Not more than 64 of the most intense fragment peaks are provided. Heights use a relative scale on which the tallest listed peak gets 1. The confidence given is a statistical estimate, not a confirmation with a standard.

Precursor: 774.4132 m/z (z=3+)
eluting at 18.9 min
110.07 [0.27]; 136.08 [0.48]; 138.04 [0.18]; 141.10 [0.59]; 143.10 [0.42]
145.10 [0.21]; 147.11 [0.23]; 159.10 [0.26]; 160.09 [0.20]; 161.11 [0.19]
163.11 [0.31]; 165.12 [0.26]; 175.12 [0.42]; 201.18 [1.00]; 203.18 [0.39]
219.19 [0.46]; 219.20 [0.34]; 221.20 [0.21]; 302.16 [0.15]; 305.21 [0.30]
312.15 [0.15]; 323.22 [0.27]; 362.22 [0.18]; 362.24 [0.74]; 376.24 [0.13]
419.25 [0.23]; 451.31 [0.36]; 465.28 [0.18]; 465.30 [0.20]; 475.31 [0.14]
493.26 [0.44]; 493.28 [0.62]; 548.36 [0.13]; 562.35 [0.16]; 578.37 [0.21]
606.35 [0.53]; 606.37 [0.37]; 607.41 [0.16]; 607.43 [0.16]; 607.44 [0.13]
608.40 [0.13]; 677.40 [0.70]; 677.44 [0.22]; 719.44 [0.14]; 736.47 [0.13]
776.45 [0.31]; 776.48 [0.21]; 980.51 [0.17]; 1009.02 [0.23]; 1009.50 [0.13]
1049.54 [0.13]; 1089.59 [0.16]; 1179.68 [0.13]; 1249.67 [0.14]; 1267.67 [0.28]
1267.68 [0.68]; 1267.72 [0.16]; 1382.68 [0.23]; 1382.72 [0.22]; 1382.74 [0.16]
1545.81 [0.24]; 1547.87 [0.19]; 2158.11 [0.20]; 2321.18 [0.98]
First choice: [iTRAQ8plex]-GMLAVYN[Deamidated]SLSEDEK[iTRAQ8plex]R (very high)
PTMs: an iTRAQ 8-plex tag on the N-terminus, deamidation on N7 and an iTRAQ 8-plex tag on K14
Formula: C86[13C]14H165N25[15N]2O33S
Calculated mass: 2320.2194 Da
Mass error: -0.7 ppm
Explained intensity: 34%
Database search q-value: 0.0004
Observed mass: 2320.218 Da
Order taken from the database: S8-S10, E11-D12
What each peak is:
110.07 [0.27] = ?; 136.08 [0.48] = immonium Y; 138.04 [0.18] = ?; 141.10 [0.59] = ?; 143.10 [0.42] = ?
145.10 [0.21] = ?; 147.11 [0.23] = ?; 159.10 [0.26] = ?; 160.09 [0.20] = ?; 161.11 [0.19] = ?
163.11 [0.31] = ?; 165.12 [0.26] = ?; 175.12 [0.42] = y1; 201.18 [1.00] = ?; 203.18 [0.39] = ?
219.19 [0.46] = ?; 219.20 [0.34] = ?; 221.20 [0.21] = ?; 302.16 [0.15] = ?; 305.21 [0.30] = intact tag
312.15 [0.15] = ?; 323.22 [0.27] = ?; 362.22 [0.18] = ?; 362.24 [0.74] = b1; 376.24 [0.13] = ?
419.25 [0.23] = ?; 451.31 [0.36] = ?; 465.28 [0.18] = a2; 465.30 [0.20] = ?; 475.31 [0.14] = ?
493.26 [0.44] = ?; 493.28 [0.62] = b2; 548.36 [0.13] = ?; 562.35 [0.16] = ?; 578.37 [0.21] = a3
606.35 [0.53] = b3; 606.37 [0.37] = ?; 607.41 [0.16] = y2; 607.43 [0.16] = ?; 607.44 [0.13] = ?
608.40 [0.13] = ?; 677.40 [0.70] = b4; 677.44 [0.22] = ?; 719.44 [0.14] = y3-NH3; 736.47 [0.13] = y3
776.45 [0.31] = b5; 776.48 [0.21] = ?; 980.51 [0.17] = y5; 1009.02 [0.23] = ?; 1009.50 [0.13] = ?
1049.54 [0.13] = y6-H2O; 1089.59 [0.16] = ?; 1179.68 [0.13] = ?; 1249.67 [0.14] = y8-H2O; 1267.67 [0.28] = ?
1267.68 [0.68] = y8; 1267.72 [0.16] = ?; 1382.68 [0.23] = ?; 1382.72 [0.22] = y9; 1382.74 [0.16] = ?
1545.81 [0.24] = ?; 1547.87 [0.19] = ?; 2158.11 [0.20] = ?; 2321.18 [0.98] = ?

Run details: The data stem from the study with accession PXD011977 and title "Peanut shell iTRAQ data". The sample analysed here came from Arachis hypogaea. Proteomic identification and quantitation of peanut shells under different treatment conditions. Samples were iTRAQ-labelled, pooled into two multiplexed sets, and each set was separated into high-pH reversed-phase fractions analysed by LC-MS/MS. Sample conditions: run type: fraction series; material: shell; extract: high-pH reversed-phase peptide fraction; itraq channels: mixed treatment conditions. The digesting enzyme was trypsin. What were the spectra measured on? TripleTOF 5600.